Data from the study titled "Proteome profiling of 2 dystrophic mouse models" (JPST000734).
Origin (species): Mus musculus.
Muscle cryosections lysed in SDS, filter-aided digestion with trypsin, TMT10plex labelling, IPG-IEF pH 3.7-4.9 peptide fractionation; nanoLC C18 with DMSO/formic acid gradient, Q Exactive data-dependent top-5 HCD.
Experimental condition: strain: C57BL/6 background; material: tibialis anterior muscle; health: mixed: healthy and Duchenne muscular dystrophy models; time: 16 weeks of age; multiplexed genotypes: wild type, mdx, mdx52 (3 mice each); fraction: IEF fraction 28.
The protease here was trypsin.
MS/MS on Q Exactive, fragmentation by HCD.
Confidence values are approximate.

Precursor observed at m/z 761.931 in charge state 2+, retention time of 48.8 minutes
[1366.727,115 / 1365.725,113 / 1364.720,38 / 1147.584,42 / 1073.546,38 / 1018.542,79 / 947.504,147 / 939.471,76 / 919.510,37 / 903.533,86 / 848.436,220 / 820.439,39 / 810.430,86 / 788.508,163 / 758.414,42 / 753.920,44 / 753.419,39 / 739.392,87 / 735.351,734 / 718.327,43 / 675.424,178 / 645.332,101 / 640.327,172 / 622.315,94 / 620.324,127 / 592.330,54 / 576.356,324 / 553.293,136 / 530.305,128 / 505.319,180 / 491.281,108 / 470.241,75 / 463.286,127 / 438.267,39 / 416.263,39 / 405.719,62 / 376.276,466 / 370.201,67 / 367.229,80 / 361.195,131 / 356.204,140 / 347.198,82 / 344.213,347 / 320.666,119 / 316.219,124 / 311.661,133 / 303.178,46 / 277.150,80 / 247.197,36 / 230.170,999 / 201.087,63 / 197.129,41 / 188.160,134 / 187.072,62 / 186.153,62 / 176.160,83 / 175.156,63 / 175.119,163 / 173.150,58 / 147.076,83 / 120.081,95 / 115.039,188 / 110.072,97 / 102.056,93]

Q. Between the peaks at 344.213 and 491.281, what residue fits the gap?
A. The two peaks differ by 147.068; this matches phenylalanine (F), residue mass 147.068.

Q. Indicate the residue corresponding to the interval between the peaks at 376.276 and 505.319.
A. The match is glutamate (E): gap 129.043, residue mass 129.043.

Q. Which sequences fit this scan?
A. [TMT6plex]-NFEDIVAEK[TMT6plex]
P(correct): 99%

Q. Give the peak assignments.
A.
102.056	Imm-E
120.081	Imm-F
201.087	int AE
230.170	tag ion
316.219	a1+
344.213	b1+
376.276	y1+
463.286	a2+
491.281	b2+
505.319	y2+
576.356	y3+
592.330	a3+
620.324	b3+
675.424	y4+
718.327	b4-NH3+
735.351	b4+
753.419	precursor-NH3++
753.920	precursor-NH3++ iso1
788.508	y5+
820.439	a5+
848.436	b5+
903.533	y6+
919.510	a6+
947.504	b6+
1018.542	b7+
1147.584	b8+

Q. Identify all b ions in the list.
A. b1, b2, b3, b4, b5, b6, b7 and b8.